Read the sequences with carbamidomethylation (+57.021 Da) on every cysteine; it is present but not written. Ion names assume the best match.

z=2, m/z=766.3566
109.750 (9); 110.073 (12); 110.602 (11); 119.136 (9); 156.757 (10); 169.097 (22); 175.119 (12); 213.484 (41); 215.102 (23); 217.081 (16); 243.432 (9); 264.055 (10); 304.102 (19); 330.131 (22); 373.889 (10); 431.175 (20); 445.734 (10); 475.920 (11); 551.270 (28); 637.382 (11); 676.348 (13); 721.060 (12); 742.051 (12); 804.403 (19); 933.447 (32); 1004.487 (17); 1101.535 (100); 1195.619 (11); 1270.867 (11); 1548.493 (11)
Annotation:
| m/z | ion |
|---|---|
| 1101.535 | y9 |
| 933.447 | y7 |
| 551.270 | y9²⁺ |
| 215.102 | b2 |
| 169.097 | internal PA |
| 330.131 | b3 |
| 431.175 | b4 |
| 804.403 | y6 |
| 1004.487 | y8 |
| 217.081 | internal DT |
| 676.348 | y5 |
| 175.119 | y1 |
Top hit: VDDTPAEQMK(+42.01)AER
Confidence in the match: very strong
Runners-up: none close
Mods: acetylation on K10
Formula: C62H102N18O25S
Theoretical neutral mass: 1530.6984 Da
Explained intensity: 58%
Backbone bonds with an ion: 8 of 12
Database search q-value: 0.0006

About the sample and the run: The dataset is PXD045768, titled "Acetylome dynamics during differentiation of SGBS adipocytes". Organism(s): Homo sapiens. Urea lysis, reduction/alkylation, tryptic digestion, acetyl-lysine peptide immunoaffinity enrichment (PTMScan); label-free nanoLC C18 170 min gradient, Q Exactive HF positive-mode DDA top 10. The sample: strain: SGBS; material: differentiating adipocytes (cells); treatment: adipogenic differentiation; extract: acetyl-lysine immunoaffinity enriched peptides. enzyme=trypsin. Measured on Q Exactive HF.